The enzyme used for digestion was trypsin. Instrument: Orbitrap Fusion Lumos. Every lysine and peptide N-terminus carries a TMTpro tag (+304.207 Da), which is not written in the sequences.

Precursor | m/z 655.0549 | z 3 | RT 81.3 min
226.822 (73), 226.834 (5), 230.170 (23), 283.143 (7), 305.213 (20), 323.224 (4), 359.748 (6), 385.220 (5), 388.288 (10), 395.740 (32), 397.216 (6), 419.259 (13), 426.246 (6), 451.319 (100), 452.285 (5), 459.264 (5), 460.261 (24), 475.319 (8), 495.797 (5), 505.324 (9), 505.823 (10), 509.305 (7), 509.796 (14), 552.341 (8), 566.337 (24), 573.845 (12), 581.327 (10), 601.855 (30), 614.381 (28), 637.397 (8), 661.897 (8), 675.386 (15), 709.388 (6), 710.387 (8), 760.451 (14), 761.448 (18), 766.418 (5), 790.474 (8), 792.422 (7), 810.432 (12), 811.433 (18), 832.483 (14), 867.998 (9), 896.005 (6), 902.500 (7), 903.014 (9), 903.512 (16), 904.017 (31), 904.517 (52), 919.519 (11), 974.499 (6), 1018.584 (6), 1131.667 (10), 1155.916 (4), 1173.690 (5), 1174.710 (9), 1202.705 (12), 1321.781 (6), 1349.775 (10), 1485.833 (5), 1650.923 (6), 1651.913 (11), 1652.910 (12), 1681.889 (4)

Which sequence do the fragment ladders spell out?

The precursor m/z of 655.0549 at charge 3+ translates to a neutral mass of 1962.143 Da.

y series, reading in from the C-terminus, initial value water plus a proton (19.018):
y1 451.319: +432.301 = K(+304.21)
y2 614.381: +163.062 = Y
y3 761.448: +147.067 = F
y4 832.483: +71.035 = A
y ion 1173.690: +341.207 = an unassigned stretch
Taking the last y ion from MH+ leaves 789.46 = an unassigned stretch

The b-ion series, read from the N-terminus, with a start of 1.007 (one proton):
b ion 790.474: +789.467 = an unassigned stretch
b ion 919.519: +129.045 = E
b ion 1018.584: +99.065 = V
b ion 1131.667: +113.083 = L/I
b ion 1202.705: +71.038 = A
b ion 1349.775: +147.070 = F
Subtract the last b ion from the whole peptide (MH+, less water): 595.36 = perhaps K(+304.21) + Y (order unknown)

What the steps support is [789.467 Da]EVLAFYK; they leave the rest open. I and L are not distinguished.

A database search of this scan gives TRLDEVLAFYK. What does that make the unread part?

(tmtpro)-TRLD accounts for the 789.467 gap (calc. 789.467).
Total: 1962.144 Da calculated, 1962.143 Da from the precursor.

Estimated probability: 0.99
Peak identities: 451.319 [y1], 614.381 [y2], 761.448 [y3], 832.483 [y4], 1173.690 [y7], 790.474 [b4], 395.740 [b4^2], 919.519 [b5], 460.261 [b5^2], 1018.584 [b6], 509.796 [b6^2], 1131.667 [b7], 566.337 [b7^2], 1202.705 [b8], 601.855 [b8^2], 1349.775 [b9], 675.386 [b9^2], 1174.710 [a8], 1321.781 [a9], 385.220 [internal RLD], 305.213 [intact tag]